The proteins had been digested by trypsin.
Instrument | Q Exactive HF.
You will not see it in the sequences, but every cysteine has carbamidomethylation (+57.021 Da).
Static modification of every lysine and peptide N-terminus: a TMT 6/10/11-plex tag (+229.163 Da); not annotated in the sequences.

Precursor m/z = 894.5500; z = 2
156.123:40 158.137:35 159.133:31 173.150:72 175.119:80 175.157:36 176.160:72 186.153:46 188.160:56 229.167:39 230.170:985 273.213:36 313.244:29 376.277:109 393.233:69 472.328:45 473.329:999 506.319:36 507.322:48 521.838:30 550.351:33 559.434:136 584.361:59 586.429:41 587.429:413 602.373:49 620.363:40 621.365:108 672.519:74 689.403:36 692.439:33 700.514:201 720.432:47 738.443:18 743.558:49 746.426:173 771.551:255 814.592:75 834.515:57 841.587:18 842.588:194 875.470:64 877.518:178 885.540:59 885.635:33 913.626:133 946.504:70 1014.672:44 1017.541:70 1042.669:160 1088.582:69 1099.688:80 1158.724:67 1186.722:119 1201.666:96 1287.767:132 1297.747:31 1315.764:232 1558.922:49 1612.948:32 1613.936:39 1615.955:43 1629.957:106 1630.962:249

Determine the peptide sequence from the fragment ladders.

Converting the precursor at m/z 894.5500 (2+) to neutral mass gives 1787.085 Da.

y ions in order from the C-terminus, measured from water plus a proton (19.018):
y1 376.277: +357.259 = K(+229.16)
y2 473.329: +97.052 = P
y3 602.373: +129.044 = E
y4 689.403: +87.030 = S
y5 746.426: +57.023 = G
y6 875.470: +129.044 = E
y7 946.504: +71.034 = A
y8 1017.541: +71.037 = A
y9 1088.582: +71.041 = A
y10 1201.666: +113.084 = L/I
Remainder from the last y ion to MH+: 586.43 = K(+229.16) with the terminal +229.16

Take a proton (1.007) as the start and read the b series from the N-terminus:
b1 587.429: +586.422 = K(+229.16) with the terminal +229.16
b2 700.514: +113.085 = L/I
b3 771.551: +71.037 = A
b4 842.588: +71.037 = A
b5 913.626: +71.038 = A
b6 1042.669: +129.043 = E
b7 1099.688: +57.019 = G
b8 1186.722: +87.034 = S
b9 1315.764: +129.042 = E
The whole peptide (MH+ - H2O) lies 454.32 above the last b ion, matching a gap consistent with K(+229.16) + P

The matching peptide is KLAAAEGSEPK; 1787.076 Da is its calculated mass. These steps cannot tell L from I.

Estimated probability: 99%
Fragment ions: y2 at 473.329; intact tag at 230.170; b1 at 587.429; b3 at 771.551; b9 at 1315.764; b2 at 700.514; b4 at 842.588; y5 at 746.426; b6 at 1042.669; a1 at 559.434; b5 at 913.626; a9 at 1287.767; b8 at 1186.722; y1 at 376.277; y10 at 1201.666; b7 at 1099.688; a4 at 814.592; a2 at 672.519; y7 at 946.504; y8 at 1017.541; y9 at 1088.582; a8 at 1158.724; y6 at 875.470; prec-H2O 2+ at 885.540; y3-H2O at 584.361; a3 at 743.558; y3 at 602.373; a6 at 1014.672; y4 at 689.403; b7 2+ at 550.351; a5 at 885.635; b9-H2O at 1297.747; b6 2+ at 521.838